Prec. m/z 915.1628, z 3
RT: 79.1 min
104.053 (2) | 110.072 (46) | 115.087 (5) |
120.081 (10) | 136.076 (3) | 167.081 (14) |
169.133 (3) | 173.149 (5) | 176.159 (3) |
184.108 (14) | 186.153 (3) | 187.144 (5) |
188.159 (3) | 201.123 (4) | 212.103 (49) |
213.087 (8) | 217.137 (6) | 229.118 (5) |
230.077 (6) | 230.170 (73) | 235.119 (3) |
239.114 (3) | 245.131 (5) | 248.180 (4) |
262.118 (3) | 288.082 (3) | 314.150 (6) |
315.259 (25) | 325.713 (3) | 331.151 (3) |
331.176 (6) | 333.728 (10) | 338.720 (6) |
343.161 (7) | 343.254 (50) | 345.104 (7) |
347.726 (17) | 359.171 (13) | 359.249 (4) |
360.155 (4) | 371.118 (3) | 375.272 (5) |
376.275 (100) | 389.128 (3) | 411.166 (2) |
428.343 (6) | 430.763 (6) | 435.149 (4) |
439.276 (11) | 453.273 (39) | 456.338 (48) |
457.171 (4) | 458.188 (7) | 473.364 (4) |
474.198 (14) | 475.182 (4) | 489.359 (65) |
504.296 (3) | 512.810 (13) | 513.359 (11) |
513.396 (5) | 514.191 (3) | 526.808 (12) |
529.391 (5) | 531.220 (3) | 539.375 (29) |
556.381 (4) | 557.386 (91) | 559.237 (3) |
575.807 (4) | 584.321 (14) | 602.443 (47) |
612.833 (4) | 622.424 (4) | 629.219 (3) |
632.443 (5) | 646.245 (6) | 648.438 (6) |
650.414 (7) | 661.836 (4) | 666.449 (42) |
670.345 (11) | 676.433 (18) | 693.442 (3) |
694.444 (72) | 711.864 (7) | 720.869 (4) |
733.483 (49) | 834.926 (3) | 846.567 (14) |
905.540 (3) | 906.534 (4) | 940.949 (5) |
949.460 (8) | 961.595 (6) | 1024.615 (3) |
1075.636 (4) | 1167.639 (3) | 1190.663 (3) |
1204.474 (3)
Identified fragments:
| m/z | ion |
|---|---|
| 376.275 | y1+ |
| 489.359 | y2+ |
| 602.443 | y3+ |
| 733.483 | y4+ |
| 846.567 | y5+ |
| 961.595 | y6+ |
| 1075.636 | y7+ |
| 1190.663 | y8+ |
| 343.254 | b1+ |
| 456.338 | b2+ |
| 557.386 | b3+ |
| 694.444 | b4+ |
| 347.726 | b4++ |
| 905.540 | b6+ |
| 453.273 | b6++ |
| 526.808 | b7++ |
| 1167.639 | b8+ |
| 584.321 | b8++ |
| 612.833 | b9++ |
| 670.345 | b10++ |
| 720.869 | b11++ |
| 834.926 | b13++ |
| 949.460 | b15++ |
| 359.249 | y1-NH3+ |
| 539.375 | b3-H2O+ |
| 676.433 | b4-H2O+ |
| 338.720 | b4-H2O++ |
| 575.807 | b8-NH3++ |
| 661.836 | b10-NH3++ |
| 711.864 | b11-H2O++ |
| 940.949 | b15-NH3++ |
| 315.259 | a1+ |
| 428.343 | a2+ |
| 529.391 | a3+ |
| 666.449 | a4+ |
| 184.108 | internal PN-CO |
| 201.123 | internal LD-CO |
| 212.103 | internal PN |
| 217.137 | internal IM-CO |
| 229.118 | internal LD |
| 230.077 | internal DN |
| 235.119 | internal HP |
| 239.114 | internal TH |
| 245.131 | internal IM |
| 262.118 | internal NF |
| 288.082 | internal N[Deamidated]GN[Deamidated] |
| 343.161 | internal LDN |
| 345.104 | internal DND |
| 359.171 | internal PNF |
| 389.128 | internal N[Deamidated]GN[Deamidated]T |
| 435.149 | internal FN[Deamidated]GN[Deamidated] |
| 458.188 | internal LDND |
| 474.198 | internal PNFN[Deamidated] |
| 531.220 | internal PNFN[Deamidated]G |
| 646.245 | internal PNFN[Deamidated]GN[Deamidated] |
| 104.053 | M immonium |
| 110.072 | H immonium |
| 120.081 | F immonium |
| 230.170 | whole tag |
Best match: [TMT6plex]-IITHPNFN[Deamidated]GN[Deamidated]TLDNDIMLIK[TMT6plex] (99%)
Mods: a TMT 6/10/11-plex tag on the N-terminus, deamidation on N8, deamidation on N10 and a TMT 6/10/11-plex tag on K20; Molecular formula: C117[13C]8H201N27[15N]2O37S; Error: -0.1 ppm; Protein's organism: Sus scrofa; Neutral mass: 2742.467 Da

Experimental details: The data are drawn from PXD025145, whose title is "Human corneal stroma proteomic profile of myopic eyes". The sample originates from Homo sapiens. The sample: run type: fraction series; material: corneal stroma tissue (surgical lenticule); clinical group: myopia; tmt channels: low myopia (3 pools) and high myopia (3 pools); fraction: fraction 8. Proteins were digested with trypsin. Spectra were recorded on Q Exactive using HCD fragmentation.